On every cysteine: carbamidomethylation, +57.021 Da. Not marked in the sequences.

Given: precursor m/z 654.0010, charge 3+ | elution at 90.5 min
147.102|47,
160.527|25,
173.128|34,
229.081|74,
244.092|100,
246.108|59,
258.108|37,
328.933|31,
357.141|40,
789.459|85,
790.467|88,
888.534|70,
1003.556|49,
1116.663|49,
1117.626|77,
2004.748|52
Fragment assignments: {"b2": 229.08, "b3": 357.14, "y6": 789.46, "y7": 888.53, "y8": 1003.56, "y9": 1116.66}
Matches:
* [+42.0106]-ADQVQEMLDVPREFLK [good]
Mods: acetylation on the N-terminus
Intensity explained: 40%
Cleavages seen: 6 of 15
Protein: Protein transport protein Sec61 subunit gamma (MMYC01_203176, A0A175W368)
Measured neutral mass: 1958.981 Da
Order taken from the database: A1-D2, V4-M7, P11-K16

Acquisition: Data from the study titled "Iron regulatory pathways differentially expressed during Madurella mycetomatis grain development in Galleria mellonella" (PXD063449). Derived from Madurella mycetomatis. Proteins were digested with trypsin. Spectra were recorded on Q Exactive using HCD fragmentation.